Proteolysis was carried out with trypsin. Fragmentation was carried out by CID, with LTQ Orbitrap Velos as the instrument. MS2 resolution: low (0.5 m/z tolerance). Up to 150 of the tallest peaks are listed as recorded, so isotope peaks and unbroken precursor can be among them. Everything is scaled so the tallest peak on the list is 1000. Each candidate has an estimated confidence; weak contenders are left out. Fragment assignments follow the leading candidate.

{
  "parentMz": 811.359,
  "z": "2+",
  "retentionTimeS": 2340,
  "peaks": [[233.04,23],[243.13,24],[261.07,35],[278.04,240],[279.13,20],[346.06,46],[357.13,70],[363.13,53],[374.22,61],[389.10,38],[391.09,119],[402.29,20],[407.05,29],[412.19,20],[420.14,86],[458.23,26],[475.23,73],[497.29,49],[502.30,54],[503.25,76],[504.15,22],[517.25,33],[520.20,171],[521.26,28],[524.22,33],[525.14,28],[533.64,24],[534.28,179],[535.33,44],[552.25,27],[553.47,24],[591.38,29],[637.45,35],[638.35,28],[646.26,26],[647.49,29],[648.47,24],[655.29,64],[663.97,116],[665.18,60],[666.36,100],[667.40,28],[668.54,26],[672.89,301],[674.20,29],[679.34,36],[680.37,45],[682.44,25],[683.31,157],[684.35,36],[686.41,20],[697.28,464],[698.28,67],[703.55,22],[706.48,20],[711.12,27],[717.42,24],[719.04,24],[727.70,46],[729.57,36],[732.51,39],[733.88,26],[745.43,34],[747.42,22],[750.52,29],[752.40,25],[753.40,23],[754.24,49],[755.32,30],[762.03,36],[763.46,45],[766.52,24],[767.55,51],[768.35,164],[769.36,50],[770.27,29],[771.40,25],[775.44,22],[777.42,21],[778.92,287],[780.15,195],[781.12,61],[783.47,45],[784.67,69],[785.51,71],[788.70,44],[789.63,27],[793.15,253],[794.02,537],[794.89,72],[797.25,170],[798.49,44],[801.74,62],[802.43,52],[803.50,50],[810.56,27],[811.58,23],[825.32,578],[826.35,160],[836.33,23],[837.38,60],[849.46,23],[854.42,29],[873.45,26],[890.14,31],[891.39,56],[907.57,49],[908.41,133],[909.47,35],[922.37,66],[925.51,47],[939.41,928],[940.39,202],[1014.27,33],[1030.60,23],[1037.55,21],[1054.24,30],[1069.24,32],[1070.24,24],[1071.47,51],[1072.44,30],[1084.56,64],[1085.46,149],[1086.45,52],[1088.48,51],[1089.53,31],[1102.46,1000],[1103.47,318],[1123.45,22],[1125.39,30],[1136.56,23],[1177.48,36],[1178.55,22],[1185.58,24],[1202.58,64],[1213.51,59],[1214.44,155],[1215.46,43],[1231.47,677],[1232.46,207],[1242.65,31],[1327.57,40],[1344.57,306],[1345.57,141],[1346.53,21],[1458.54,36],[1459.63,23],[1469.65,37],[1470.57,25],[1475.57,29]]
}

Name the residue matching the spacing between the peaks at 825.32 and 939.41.
They sit 114.09 apart, and that matches asparagine (N) (residue mass 114.04).

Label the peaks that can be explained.
y4 = 420.14; y5 = 534.28; y6 = 697.28; y7 = 768.35; y8 = 825.32; y9 = 939.41; y10 = 1102.46; y11 = 1231.47; y12 = 1344.57; y12^2 = 672.89; b2 = 278.04; b3 = 391.09; b4 = 520.20; b5 = 683.31; b6 = 797.25; b7 = 854.42; b9 = 1088.48; b10 = 1202.58; b13 = 1475.57; y9-17 = 922.37; y10-17 = 1085.46; y11-18 = 1213.51; y11-17 = 1214.44; y12-17 = 1327.57; y12-18^2 = 663.97; b2-17 = 261.07; b3-17 = 374.22; b4-17 = 503.25; b5-17 = 666.36; b7-18 = 836.33; b7-17 = 837.38; b8-17 = 908.41; b9-17 = 1071.47; a5 = 655.29; b4-17 13C = 504.15; b4 13C = 521.26; y5 13C = 535.33; b5-17 13C = 667.40; b5 13C = 684.35; y6 13C = 698.28; y8 13C = 826.35; b8-17 13C = 909.47; y9 13C = 940.39; b9-17 13C = 1072.44; y10-17 13C = 1086.45; b9 13C = 1089.53; y10 13C = 1103.47; y11-17 13C = 1215.46; y11 13C = 1232.46; y12 13C = 1345.57

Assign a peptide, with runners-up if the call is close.
YNIEYNGAYNGSEK [99%]

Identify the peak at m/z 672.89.
Ion: y12^2. m/z: 672.89. Corresponds to the last 12 residues (IEYNGAYNGSEK), charge 2+.

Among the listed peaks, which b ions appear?
b2, b3, b4, b5, b6, b7, b9, b10 and b13.